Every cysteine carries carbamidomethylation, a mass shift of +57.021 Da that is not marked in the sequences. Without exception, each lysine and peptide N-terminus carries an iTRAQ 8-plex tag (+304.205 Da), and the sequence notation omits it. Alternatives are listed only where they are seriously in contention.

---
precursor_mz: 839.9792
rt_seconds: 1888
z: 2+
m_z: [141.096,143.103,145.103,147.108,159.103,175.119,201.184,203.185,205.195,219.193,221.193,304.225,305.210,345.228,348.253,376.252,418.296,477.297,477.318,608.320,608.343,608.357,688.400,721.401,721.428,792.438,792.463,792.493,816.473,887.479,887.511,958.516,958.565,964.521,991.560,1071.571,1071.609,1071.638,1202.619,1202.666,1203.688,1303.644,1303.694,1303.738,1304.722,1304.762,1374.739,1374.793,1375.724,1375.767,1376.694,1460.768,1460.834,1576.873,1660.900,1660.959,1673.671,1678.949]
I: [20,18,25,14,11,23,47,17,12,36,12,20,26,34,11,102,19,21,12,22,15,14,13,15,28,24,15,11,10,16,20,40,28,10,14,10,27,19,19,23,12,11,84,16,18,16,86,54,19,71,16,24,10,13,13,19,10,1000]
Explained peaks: y1 +R 175.119, y3 +LG 345.228, y6 +TIE 688.400, y7 +Q 816.473, y8 +A 887.479, y9 +A 958.516, y10 +L 1071.609, y11 +M 1202.666, y12 +T 1303.694, b1 +A 376.252, b2 +T 477.297, b3 +M 608.343, b4 +L 721.428, b5 +A 792.463, b7 +AQ 991.560, a1 348.253, precursor 1678.949
Possible sequences:
1. ATMLAAQTIELGR: 0.99
Modifications: only the fixed ones; Molecular formula: C65[13C]7H127N20[15N]O22S; Calculated mass: 1677.9390 Da; Precursor mass error: +2.9 ppm; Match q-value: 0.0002; Precursor neutral mass: 1677.944 Da; Order taken from the database: T8-E10, L11-G12

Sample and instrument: The sample is from Arachis hypogaea. Sample conditions: run type: fraction series; material: shell; extract: high-pH reversed-phase peptide fraction; itraq channels: mixed treatment conditions. Cleavage enzyme: trypsin. Data were collected on TripleTOF 5600.